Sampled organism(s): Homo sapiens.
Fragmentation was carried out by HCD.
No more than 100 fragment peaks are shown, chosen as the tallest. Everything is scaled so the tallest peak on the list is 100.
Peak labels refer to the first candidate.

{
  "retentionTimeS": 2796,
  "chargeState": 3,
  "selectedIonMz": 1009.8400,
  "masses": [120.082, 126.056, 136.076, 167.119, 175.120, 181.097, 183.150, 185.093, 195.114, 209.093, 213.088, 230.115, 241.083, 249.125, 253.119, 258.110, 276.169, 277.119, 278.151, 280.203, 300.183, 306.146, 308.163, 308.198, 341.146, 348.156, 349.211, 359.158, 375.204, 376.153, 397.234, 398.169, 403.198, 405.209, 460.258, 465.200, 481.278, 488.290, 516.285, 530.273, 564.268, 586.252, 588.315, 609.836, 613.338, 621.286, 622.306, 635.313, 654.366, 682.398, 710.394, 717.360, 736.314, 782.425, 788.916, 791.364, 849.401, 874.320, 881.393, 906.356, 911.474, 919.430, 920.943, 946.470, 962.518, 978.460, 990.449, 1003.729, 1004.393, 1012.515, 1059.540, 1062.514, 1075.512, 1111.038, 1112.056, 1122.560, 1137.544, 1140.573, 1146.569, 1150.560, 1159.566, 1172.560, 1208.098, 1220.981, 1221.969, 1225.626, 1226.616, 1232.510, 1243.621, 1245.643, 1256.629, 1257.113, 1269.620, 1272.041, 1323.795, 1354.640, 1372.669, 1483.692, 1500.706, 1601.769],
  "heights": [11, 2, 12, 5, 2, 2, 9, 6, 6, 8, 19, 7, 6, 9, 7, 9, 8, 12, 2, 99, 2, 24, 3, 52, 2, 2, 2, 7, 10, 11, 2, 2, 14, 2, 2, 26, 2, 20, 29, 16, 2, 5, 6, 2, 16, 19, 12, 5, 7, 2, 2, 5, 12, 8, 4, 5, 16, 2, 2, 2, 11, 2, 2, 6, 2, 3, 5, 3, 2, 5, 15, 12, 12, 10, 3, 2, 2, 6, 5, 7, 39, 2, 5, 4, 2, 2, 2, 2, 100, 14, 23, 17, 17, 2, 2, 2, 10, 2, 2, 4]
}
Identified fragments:
175.12,y(1) +R
276.17,y(2) +T
405.21,y(3) +E
621.29,y(5) +SE
736.31,y(6) +D
849.40,y(7) +L
1059.54,y(9) +PI
530.27,y(9) 2+
1146.57,y(10) +S
1243.62,y(11) +P
622.31,y(11) 2+
1372.67,y(12) +E
1500.71,y(13) +Q
1601.77,y(14) +T
1062.51,y(19) 2+
1111.04,y(20) 2+ +P
1159.57,y(21) 2+ +P
1208.10,y(22) 2+ +P
1256.63,y(23) 2+ +P
209.09,b(2) +(-17.03)-QP
306.15,b(3) +P
403.20,b(4) +P
516.29,b(5) +L
613.34,b(6) +P
710.39,b(7) +P
1225.63,y(11)-H2O
1354.64,y(12)-H2O
1483.69,y(13)-NH3
920.94,y(16)-H2O 2+
1150.56,y(21)-H2O 2+
181.10,a(2)
278.15,a(3)
375.20,a(4)
488.29,a(5)
682.40,a(7)
167.12,int PP-CO
185.09,int PS
195.11,int PP
230.12,int TQ
258.11,int QE
308.20,int PPL
341.15,int QET-H2O
359.16,int QET
460.26,int PPPPA
588.32,int PPPPAQ
Putative peptide: (-17.03)-QPPPLPPPPPPAQETQEPSPILDSEETR
How sure: almost certain
Other possibilities: n/a
PTMs: cyclisation to pyroglutamate on the N-terminus | Molecular formula: C135H207N33O46 | Calculated monoisotopic mass: 3026.4873 Da | Mass error: +3.6 ppm | Explained intensity: 58% | Species: Homo sapiens | Measured neutral mass: 3026.498 Da | Residues the ladder does not order: Q1-P2, P10-E14, P20-I21, S24-E25